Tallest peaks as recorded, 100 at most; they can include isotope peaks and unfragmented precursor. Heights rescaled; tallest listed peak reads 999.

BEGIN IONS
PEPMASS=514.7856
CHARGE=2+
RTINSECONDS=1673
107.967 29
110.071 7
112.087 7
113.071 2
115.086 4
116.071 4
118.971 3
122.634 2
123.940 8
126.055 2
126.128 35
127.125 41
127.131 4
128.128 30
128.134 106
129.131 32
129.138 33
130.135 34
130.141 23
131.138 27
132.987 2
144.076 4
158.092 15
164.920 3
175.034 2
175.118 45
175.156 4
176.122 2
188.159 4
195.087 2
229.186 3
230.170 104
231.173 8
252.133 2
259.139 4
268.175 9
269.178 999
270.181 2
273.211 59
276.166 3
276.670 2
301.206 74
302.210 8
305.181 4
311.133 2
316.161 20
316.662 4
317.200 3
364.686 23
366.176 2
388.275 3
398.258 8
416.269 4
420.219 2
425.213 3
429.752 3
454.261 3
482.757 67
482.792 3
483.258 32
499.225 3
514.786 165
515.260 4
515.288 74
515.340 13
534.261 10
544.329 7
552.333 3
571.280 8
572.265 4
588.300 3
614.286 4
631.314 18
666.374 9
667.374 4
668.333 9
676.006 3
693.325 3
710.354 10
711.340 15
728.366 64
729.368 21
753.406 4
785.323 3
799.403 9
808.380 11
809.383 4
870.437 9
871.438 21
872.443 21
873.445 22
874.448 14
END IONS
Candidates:
#1 (tmt)-APPGGGSTR (high)
Mods: a TMT 6/10/11-plex tag on the N-terminus
Calculated mass: 1027.5613 Da
Precursor error: -4.6 ppm
Bond coverage: 8 of 8
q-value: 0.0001
Source protein: Bromodomain PHD finger transcription factor (Bptf, A2A654)
Protein positions: 1927-1935
Species: Mus musculus
Observed mass: 1027.557 Da
Ions assigned: Imm-R-NH3 = 112.09; tag reporter = 126.13; tag reporter = 127.13; tag reporter = 127.13; tag reporter = 128.13; tag reporter = 128.13; tag reporter = 129.13; tag reporter = 129.14; tag reporter = 130.14; tag reporter = 130.14; tag reporter = 131.14; y(1)-NH3+ = 158.09; y(1)+ = 175.12; y(1)+ iso1 = 176.12; tag ion = 230.17; tag ion iso1 = 231.17; int PPG = 252.13; y(2)-NH3+ = 259.14; a(1)+ = 273.21; y(2)+ = 276.17; b(1)+ = 301.21; b(1)+ iso1 = 302.21; y(7)++ = 316.16; y(7)++ iso1 = 316.66; y(8)++ = 364.69; int PPGGG = 366.18; b(2)+ = 398.26; y(4)+ = 420.22; p++ = 514.79; p++ iso1 = 515.29; y(6)+ = 534.26; b(4)+ = 552.33; y(7)-NH3+ = 614.29; y(7)+ = 631.31; b(6)+ = 666.37; b(6)+ iso1 = 667.37; y(8)-H2O+ = 710.35; y(8)-NH3+ = 711.34; y(8)+ = 728.37; y(8)+ iso1 = 729.37; b(7)+ = 753.41

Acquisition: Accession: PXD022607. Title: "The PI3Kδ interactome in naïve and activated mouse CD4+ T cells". Organism: Mus musculus. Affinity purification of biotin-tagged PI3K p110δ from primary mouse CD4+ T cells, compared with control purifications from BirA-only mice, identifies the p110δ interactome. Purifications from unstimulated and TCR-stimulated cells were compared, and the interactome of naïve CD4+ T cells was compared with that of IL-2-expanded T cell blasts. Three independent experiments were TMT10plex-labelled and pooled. Conditions of this sample: material: CD4+ T cell blasts; extract: streptavidin affinity purification; mixed: p110δ-AviTag vs control pull-down, unstimulated vs TCR-stimulated. Enzymatic digestion was performed using trypsin. The instrument was Q Exactive Plus, and the fragmentation method was HCD.